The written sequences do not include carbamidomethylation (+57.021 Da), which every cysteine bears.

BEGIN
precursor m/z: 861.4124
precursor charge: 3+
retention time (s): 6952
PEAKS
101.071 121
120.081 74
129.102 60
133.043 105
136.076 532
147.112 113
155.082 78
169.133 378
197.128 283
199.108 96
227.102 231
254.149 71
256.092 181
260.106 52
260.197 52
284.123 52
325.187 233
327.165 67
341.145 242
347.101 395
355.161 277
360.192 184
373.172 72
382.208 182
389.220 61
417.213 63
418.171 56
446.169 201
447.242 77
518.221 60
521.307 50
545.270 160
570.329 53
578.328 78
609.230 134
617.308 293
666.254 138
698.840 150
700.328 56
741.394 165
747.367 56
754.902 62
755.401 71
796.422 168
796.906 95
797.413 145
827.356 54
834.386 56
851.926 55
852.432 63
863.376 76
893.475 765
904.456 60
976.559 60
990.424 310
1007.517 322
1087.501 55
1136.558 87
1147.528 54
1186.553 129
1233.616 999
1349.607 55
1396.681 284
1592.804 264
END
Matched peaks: y1 147.112 | y2 260.197 | y4 570.329 | y6 796.422 | y7 893.475 | y7++ 447.242 | y8 1007.517 | y9 1136.558 | y10 1233.616 | y10++ 617.308 | y11 1396.681 | y11++ 698.840 | y13 1592.804 | y13++ 796.906 | b3 347.101 | b4 446.169 | b5 609.230 | b6 666.254 | b9 990.424 | b11 1186.553 | b12 1349.607 | y1-H2O 129.102 | y14-H2O++ 851.926 | internal GP 155.082 | internal PV-CO 169.133 | internal PV 197.128 | internal PE-CO 199.108 | internal PE 227.102 | internal GPV 254.149 | internal CV 260.106 | internal PVQ 325.187 | internal PEN 341.145 | internal PVY 360.192 | internal GPVQ 382.208 | internal VYGP 417.213 | internal PVQPV 521.307 | internal PVYPEN 700.328 | internal PPEYFI 747.367 | imm Q 101.071 | imm F 120.081 | imm C(cam) 133.043 | imm Y 136.076 | y13++ M+1 797.413 | y14-H2O++ M+1 852.432
Match: ADCVYGPVQPVYPENPPEYFIK (high, 99%)
Calculated mass: 2581.2199 Da | Mass error: -1.8 ppm | Matched intensity: 83% | Backbone bonds with an ion: 14 of 21 | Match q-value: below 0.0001 | Measured neutral mass: 2581.215 Da | Stretches of unproven order: A1-C3, P7-Q9, P10-V11, P17-E18, Y19-F20

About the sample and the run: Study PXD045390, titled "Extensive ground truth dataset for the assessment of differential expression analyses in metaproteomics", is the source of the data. A ground-truth metaproteomics dataset built to benchmark statistical methods for differential protein abundance. Six microbes were grown in biological quadruplicate under one or two conditions (temperature, light, medium, or closely related strains) and their peptides were mixed at defined ratios into three background matrices (mouse feces, sterile corn root, gnotobiotic mouse feces), giving 13 mixes of different complexity in quadruplicate; pure cultures were also measured. Proteins were digested with trypsin. Note that the data were acquired on Orbitrap Exploris 480 with HCD fragmentation.